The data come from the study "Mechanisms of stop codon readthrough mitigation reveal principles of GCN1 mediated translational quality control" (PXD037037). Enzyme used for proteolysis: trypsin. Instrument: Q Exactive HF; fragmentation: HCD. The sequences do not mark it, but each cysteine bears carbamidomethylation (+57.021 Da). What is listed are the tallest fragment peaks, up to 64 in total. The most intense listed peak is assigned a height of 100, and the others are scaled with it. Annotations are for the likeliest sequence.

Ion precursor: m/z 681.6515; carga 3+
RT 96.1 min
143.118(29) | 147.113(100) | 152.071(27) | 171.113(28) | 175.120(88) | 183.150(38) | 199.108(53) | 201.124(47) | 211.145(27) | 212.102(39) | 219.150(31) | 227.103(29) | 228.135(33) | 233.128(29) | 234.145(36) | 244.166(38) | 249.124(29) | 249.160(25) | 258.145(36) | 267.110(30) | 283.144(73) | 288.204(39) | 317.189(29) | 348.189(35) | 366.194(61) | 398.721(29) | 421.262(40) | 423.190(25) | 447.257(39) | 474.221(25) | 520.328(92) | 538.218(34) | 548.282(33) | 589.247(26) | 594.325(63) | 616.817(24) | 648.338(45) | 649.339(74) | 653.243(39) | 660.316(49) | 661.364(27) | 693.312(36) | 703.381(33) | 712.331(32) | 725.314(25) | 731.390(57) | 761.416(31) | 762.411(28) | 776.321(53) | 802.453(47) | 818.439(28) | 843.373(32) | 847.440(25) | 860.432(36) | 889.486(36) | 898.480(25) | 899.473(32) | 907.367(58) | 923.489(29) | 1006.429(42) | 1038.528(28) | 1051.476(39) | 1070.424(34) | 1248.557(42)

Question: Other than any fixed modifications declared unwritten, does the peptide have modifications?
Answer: Yes, the peptide bears oxidation on M2.

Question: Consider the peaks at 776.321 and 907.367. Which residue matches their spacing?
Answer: The gap comes to 131.046. The residue that fits is methionine (M), residue mass 131.040.

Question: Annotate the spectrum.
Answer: 147.113 is y1 | 234.145 is y2 | 348.189 is y3 | 447.257 is y4 | 594.325 is y5 | 731.390 is y6 | 366.194 is y6^2+ | 860.432 is y7 | 776.321 is b6 | 907.367 is b7 | 1070.424 is b8 | 725.314 is b11^2+ | 712.331 is b6-64 | 843.373 is b7-64 | 1006.429 is b8-64 | 1248.557 is b10-64 | 660.316 is precursor-64^3+

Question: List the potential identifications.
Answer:
1. VM(+15.99)RDEEMYLEHFVNSK, probability 0.95

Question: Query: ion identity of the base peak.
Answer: You are looking at y1 at m/z 147.113, which corresponds to the last residue (K), charge 1+.

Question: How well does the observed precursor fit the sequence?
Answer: Expected m/z 681.6485; deviation +4.4 ppm.